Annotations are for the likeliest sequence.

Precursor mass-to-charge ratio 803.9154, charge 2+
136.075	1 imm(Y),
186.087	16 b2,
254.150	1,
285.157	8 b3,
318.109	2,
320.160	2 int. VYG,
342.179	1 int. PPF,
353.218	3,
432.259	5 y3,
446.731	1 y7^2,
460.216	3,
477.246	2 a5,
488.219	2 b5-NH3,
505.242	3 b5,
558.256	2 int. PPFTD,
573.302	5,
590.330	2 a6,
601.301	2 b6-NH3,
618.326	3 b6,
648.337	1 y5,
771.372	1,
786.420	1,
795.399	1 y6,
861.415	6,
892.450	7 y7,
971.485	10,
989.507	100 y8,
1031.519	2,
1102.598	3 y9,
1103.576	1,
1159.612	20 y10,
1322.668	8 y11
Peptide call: ANVYGLPPFTDREK - very strong
Modified residues: none
Monoisotopic mass: 1605.8151 Da
Precursor mass error: +0.7 ppm
Bond coverage: 9 of 13
Source protein: E1 ubiquitin-activating enzyme (LOC113501820, A0A7E5WEQ8)
Taxon: Trichoplusia ni
Observed mass: 1605.816 Da
Order not fixed by the main ion series: A1-N2, T10-D11, R12-K14

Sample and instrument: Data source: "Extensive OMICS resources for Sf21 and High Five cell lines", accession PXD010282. Organisms in this study: Spodoptera frugiperda and Trichoplusia ni. Proteolytic enzyme: trypsin. Note that fragments of known charge are reported as if singly charged.